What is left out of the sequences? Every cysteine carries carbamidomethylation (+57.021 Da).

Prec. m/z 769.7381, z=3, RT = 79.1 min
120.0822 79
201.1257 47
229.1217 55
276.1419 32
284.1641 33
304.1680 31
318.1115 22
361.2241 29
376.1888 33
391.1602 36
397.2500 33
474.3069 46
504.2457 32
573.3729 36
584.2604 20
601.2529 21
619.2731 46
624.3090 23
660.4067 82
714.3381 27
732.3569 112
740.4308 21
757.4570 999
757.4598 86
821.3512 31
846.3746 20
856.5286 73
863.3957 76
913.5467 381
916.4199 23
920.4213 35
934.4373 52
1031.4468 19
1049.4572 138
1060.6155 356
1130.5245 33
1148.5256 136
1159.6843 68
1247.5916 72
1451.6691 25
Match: DLFQDLMADVVFGVPSVIVSR
Match confidence: 99%
Alternatives: none found
PTMs: none
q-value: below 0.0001
Measured neutral mass: 2306.192 Da
Order taken from the database: D1-L2, V19-R21
Fragment matches:
120.0822 79 F immonium
201.1257 47 a2
229.1217 55 b2
276.1419 32 none
284.1641 33 none
304.1680 31 int(VFG)
318.1115 22 int(MAD)
361.2241 29 y3
376.1888 33 b3
391.1602 36 int(FQD)
397.2500 33 none
474.3069 46 y4
504.2457 32 b4
573.3729 36 y5
584.2604 20 none
601.2529 21 b5-H2O
619.2731 46 b5
624.3090 23 none
660.4067 82 y6
714.3381 27 b6-H2O
732.3569 112 b6
740.4308 21 y7-NH3
757.4570 999 y7
757.4598 86 none
821.3512 31 none
846.3746 20 b7-NH3
856.5286 73 y8
863.3957 76 b7
913.5467 381 y9
916.4199 23 b8-H2O
920.4213 35 none
934.4373 52 b8
1031.4468 19 b9-H2O
1049.4572 138 b9
1060.6155 356 y10
1130.5245 33 b10-H2O
1148.5256 136 b10
1159.6843 68 y11
1247.5916 72 b11
1451.6691 25 b13

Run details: Digestion of the proteins employed trypsin.